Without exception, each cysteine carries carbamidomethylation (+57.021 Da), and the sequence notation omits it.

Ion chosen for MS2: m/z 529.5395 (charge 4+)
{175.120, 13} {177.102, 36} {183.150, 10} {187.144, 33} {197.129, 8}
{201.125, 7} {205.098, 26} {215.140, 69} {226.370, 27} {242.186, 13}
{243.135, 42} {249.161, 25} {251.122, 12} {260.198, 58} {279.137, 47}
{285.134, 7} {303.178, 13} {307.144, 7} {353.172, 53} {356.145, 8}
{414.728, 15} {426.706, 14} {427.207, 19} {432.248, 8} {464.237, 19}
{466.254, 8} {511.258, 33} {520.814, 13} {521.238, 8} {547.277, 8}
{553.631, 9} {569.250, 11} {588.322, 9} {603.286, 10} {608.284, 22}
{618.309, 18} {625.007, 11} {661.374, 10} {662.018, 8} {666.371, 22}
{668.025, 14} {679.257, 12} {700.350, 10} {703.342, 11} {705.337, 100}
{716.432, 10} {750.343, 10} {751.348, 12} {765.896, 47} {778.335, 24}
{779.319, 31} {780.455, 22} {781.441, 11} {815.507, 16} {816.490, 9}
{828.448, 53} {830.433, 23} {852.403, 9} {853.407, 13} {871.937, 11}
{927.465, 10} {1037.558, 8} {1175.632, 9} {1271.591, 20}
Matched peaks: y2 +IK 260.198, y4 +GD 432.248, y5 +N[Deamidated] 547.277, y6 +A 618.309, y8 +PI 828.448, y8++ 414.728, y11 +PLH 1175.632, y11++ 588.322, y14++ +PEE 765.896, y15+++ +K 553.631, y17+++ +TI 625.007, y18+++ +E 668.025, b2 +IE 243.135, b9 1037.558, y2-H2O 242.186, a2 215.140, PEE internal 356.145, PEEPLH internal 703.342
Possible peptides:
  IETIKPEEPLHPIAN[Deamidated]GDIK (98%)
Modified residues: deamidation on N15
Formula: C95H155N23O31
Matched intensity: 32%
Backbone bonds with an ion: 11 of 18
Source protein: SUN domain-containing ossification factor (SUCO, Q9UBS9)
Location: 1118-1136
Organism: Homo sapiens
Order not shown by the fragments: T3-I4, P6-E8, L10-H11, P12-I13, G16-D17, I18-K19

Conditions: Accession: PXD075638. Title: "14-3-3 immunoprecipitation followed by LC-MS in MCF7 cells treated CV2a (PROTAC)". Biological source: Homo sapiens. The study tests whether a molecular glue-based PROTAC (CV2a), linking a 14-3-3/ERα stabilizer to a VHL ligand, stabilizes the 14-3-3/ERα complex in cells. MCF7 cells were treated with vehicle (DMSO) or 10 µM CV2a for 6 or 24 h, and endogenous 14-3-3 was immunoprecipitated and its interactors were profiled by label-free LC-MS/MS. Conditions of this sample: strain: MCF7; material: cells; extract: pan-14-3-3 immunoprecipitation. The proteins underwent trypsin digestion. Setup: Orbitrap Exploris 480, HCD.